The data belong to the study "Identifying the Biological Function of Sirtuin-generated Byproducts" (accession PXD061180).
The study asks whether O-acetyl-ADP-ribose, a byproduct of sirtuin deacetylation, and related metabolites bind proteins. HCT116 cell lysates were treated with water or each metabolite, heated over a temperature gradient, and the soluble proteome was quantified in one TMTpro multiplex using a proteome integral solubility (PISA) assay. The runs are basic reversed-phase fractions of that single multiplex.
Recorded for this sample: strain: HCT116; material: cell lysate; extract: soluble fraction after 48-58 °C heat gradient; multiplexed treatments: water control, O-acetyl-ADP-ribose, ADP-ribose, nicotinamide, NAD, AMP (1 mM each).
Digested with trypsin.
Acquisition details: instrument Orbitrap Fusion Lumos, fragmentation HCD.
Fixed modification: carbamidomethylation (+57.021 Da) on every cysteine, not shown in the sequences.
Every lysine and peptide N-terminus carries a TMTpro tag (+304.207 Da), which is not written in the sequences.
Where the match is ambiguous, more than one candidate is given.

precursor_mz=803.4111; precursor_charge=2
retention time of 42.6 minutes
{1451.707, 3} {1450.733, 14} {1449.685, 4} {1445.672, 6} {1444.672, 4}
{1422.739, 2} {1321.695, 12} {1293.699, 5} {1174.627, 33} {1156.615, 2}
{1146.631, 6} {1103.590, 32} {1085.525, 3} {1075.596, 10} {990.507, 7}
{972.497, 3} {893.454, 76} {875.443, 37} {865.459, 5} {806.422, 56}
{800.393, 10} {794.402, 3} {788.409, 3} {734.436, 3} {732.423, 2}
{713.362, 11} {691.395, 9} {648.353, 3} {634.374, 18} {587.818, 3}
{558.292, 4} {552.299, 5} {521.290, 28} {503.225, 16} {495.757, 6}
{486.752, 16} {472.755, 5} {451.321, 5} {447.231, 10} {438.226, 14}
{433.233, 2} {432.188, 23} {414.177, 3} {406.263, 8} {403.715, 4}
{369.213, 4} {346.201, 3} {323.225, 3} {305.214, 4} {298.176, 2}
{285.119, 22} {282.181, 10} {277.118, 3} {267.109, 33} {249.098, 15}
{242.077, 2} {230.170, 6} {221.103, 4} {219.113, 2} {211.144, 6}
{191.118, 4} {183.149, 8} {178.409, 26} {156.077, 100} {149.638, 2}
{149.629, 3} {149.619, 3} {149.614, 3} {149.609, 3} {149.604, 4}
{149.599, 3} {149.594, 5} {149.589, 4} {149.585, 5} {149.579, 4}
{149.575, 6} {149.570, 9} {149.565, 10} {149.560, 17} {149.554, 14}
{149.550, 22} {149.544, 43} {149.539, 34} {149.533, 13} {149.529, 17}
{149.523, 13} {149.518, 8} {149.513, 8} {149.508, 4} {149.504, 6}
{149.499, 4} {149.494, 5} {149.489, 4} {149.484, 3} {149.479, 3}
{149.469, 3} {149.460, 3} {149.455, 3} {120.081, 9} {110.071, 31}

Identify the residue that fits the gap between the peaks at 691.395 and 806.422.
gap=115.027; residue=aspartate (D); residue mass=115.027

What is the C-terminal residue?
H (histidine).

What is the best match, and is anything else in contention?
1) TDLGDSPLAFEH [secure, 99%]

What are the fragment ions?
  156.077 y_1
  285.119 y_2
  432.188 y_3
  503.225 y_4
  713.362 y_6
  800.393 y_7
  1085.525 y_10
  406.263 b_1
  521.290 b_2
  634.374 b_3
  691.395 b_4
  806.422 b_5
  893.454 b_6
  990.507 b_7
  1103.590 b_8
  1174.627 b_9
  1321.695 b_10
  1450.733 b_11
  267.109 y_2-H2O
  414.177 y_3-H2O
  788.409 b_5-H2O
  875.443 b_6-H2O
  972.497 b_7-H2O
  1156.615 b_9-H2O
  865.459 a_6
  1075.596 a_8
  1146.631 a_9
  1293.699 a_10
  1422.739 a_11
  794.402 precursor-H2O++
  183.149 int PL-CO
  191.118 int AF-CO
  211.144 int PL
  219.113 int AF
  277.118 int FE
  282.181 int PLA
  298.176 int SPL
  369.213 int SPLA
  558.292 int PLAFE
  110.071 imm(H)
  120.081 imm(F)
  305.214 whole tag

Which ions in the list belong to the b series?
b1, b2, b3, b4, b5, b6, b7, b8, b9, b10 and b11.